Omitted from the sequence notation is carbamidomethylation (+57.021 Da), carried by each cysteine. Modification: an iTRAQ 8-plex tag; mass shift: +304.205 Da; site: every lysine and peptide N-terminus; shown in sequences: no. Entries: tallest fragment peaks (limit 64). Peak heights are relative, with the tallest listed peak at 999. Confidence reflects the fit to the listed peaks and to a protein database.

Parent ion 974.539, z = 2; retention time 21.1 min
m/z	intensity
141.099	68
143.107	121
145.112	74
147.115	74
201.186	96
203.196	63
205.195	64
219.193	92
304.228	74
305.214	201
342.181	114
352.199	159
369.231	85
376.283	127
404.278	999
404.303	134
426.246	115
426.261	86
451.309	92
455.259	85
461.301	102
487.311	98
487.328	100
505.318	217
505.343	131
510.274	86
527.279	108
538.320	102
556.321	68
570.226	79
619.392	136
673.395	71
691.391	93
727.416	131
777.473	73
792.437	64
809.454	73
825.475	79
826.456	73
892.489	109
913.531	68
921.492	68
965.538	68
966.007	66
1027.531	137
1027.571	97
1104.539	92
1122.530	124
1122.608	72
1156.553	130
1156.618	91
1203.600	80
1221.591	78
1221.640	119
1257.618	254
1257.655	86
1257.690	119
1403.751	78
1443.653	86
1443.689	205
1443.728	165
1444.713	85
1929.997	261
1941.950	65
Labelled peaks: 305.21 -> tag ion, 352.20 -> y3-NH3, 369.23 -> y3, 376.28 -> a1, 404.28 -> b1, 426.25 -> y4, 487.31 -> b2-H2O, 510.27 -> y5-NH3, 673.40 -> b3-H2O, 727.42 -> y7, 809.45 -> y8-NH3, 913.53 -> y9, 921.49 -> b5, 965.54 -> precursor-H2O++, 966.01 -> precursor-NH3++, 1027.57 -> y10, 1156.62 -> y11, 1221.64 -> b8, 1257.66 -> y12, 1403.75 -> b10-H2O, 1443.73 -> y13
Possible peptides:
  VTWTENSVTVTGPPR: 99%
Stretches of unproven order: S7-V8, T9-T11, P13-R15

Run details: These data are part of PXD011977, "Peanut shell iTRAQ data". This one is from Arachis hypogaea. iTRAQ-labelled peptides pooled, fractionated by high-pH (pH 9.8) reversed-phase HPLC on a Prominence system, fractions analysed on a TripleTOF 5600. Recorded for this sample: run type: fraction series; material: shell; extract: high-pH reversed-phase peptide fraction; itraq channels: mixed treatment conditions. Protease for the digest: trypsin. Mass spectrometer used: TripleTOF 5600.